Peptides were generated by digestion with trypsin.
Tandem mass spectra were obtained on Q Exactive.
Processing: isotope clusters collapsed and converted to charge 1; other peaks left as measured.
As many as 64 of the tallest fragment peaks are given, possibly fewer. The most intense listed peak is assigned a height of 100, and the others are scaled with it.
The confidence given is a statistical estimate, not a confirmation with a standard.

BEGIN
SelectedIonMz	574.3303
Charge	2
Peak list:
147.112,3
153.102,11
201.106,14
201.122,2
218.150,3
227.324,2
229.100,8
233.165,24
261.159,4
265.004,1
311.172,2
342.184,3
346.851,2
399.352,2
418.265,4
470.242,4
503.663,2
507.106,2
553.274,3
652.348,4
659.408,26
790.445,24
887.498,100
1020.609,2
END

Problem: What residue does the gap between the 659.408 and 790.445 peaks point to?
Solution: Taking the difference yields 131.037, in agreement with methionine (M), residue mass 131.040.

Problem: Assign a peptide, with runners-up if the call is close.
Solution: FLPMLQTVAK [99%]

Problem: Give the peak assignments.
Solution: 147.11 y1, 201.11 internal-PM-CO, 201.12 y2-NH3, 218.15 y2, 229.10 internal-PM, 233.17 a2, 261.16 b2, 342.18 internal-LPM, 418.27 y4, 470.24 internal-PMLQ, 659.41 y6, 790.45 y7, 887.50 y8